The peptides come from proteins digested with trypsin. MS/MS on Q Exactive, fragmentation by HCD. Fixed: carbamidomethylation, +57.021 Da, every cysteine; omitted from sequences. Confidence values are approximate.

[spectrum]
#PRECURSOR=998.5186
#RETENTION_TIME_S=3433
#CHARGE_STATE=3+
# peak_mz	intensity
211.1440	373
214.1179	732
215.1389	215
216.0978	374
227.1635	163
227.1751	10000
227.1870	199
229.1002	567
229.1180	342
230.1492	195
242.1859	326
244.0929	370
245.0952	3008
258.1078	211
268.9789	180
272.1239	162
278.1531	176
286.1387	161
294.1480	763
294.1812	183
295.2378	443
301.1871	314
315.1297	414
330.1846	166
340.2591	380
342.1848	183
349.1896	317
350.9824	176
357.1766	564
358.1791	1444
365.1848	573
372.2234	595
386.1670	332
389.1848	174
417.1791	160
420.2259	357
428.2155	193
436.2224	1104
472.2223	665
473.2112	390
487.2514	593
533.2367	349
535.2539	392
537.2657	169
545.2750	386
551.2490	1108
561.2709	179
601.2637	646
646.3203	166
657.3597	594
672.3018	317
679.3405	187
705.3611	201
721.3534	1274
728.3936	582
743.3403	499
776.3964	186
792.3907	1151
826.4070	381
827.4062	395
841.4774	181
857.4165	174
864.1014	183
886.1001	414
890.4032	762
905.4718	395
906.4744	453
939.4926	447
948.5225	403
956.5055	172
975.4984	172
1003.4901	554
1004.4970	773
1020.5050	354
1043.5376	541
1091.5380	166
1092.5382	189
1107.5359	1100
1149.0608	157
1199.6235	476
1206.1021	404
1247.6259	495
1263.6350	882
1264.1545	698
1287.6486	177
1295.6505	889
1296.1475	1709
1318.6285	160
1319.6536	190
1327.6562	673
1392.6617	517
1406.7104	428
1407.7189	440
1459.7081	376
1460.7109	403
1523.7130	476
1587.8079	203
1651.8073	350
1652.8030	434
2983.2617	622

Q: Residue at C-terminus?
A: Residue: lysine (K).

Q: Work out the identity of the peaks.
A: y2 +M[Oxidation]K = 294.1480 | y3 +A = 365.1848 | y4 +A = 436.2224 | y5 +D = 551.2490 | y7 +GI = 721.3534 | y8 +A = 792.3907 | y9 +I = 905.4718 | y10 +D = 1020.5050 | y11 +S = 1107.5359 | y13 +GV = 1263.6350 | y14 +E = 1392.6617 | y15 +M = 1523.7130 | y16 +K = 1651.8073 | y16++ = 826.4070 | y22++ = 1149.0608 | y25++ +PM[Oxidation]I = 1327.6562 | b2 +IL = 227.1751 | b3 +I = 340.2591 | y2-CH4SO = 230.1492 | y3-CH4SO = 301.1871 | y4-CH4SO = 372.2234 | y5-CH4SO = 487.2514 | y5-H2O = 533.2367 | y6-H2O = 646.3203 | y7-CH4SO = 657.3597 | y8-CH4SO = 728.3936 | y9-CH4SO = 841.4774 | y10-CH4SO = 956.5055 | y11-CH4SO = 1043.5376 | y13-CH4SO = 1199.6235 | y15-CH4SO = 1459.7081 | y16-CH4SO = 1587.8079 | y25-CH4SO++ = 1295.6505 | int. IP = 211.1440 | int. NE-CO = 216.0978 | int. DI = 229.1180 | int. IK = 242.1859 | int. NE = 244.0929 | int. PM[Oxidation] = 245.0952 | int. DAA = 258.1078 | int. EAA = 272.1239 | int. EGV = 286.1387 | int. NEA = 315.1297 | int. INE = 357.1766 | int. IPM[Oxidation] = 358.1791 | int. NEAA = 386.1670 | int. KME = 389.1848 | int. MEGV = 417.1791 | int. INEA = 428.2155 | int. PM[Oxidation]IN = 472.2223 | int. PM[Oxidation]INE = 601.2637 | int. PM[Oxidation]INEA = 672.3018 | y9 isotope = 906.4744 | y25-CH4SO++ isotope = 1296.1475 | y15-CH4SO isotope = 1460.7109 | y16 isotope = 1652.8030

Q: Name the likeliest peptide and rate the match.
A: ILIPM[Oxidation]INEAAFIKMEGVSDIAGIDAAM[Oxidation]K
ID confidence: 99%

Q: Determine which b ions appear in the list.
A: b2 and b3.

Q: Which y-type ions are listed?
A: y2, y3, y4, y5, y7, y8, y9, y10, y11, y13, y14, y15, y16, y22 and y25.

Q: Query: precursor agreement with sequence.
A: Calc. m/z 998.5181, error +0.5 ppm.